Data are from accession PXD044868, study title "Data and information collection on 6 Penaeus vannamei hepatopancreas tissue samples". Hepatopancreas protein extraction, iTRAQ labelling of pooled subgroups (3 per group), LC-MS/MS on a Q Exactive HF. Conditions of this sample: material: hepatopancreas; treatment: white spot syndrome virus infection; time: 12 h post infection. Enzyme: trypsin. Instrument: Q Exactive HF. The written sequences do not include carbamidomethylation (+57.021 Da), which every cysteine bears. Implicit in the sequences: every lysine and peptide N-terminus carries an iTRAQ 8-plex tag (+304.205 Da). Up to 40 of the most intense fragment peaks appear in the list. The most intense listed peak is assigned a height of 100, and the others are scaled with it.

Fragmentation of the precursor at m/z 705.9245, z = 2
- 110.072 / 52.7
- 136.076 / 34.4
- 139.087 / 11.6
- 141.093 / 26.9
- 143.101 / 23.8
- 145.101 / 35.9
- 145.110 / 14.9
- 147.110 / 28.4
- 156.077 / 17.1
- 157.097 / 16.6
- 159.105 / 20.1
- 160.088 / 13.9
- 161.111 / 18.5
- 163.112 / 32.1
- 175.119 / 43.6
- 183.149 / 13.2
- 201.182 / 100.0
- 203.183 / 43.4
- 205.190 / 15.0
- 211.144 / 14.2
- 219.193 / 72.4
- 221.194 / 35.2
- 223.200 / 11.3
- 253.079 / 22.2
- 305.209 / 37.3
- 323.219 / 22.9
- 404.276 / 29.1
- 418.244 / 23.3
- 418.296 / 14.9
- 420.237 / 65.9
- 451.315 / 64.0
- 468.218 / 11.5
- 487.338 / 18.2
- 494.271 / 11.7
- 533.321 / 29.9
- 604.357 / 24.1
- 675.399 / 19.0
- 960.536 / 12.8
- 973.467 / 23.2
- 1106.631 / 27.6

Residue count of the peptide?
It contains 8 residues.

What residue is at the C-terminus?
Residue: lysine (K).

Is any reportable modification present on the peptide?
No, none to report.

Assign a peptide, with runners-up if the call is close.
DLAALGDK
Assignment confidence: 98%

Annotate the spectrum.
y1 +K at 451.315, b1 +D at 420.237, b2 +L at 533.321, b3 +A at 604.357, b4 +A at 675.399, intact tag at 305.209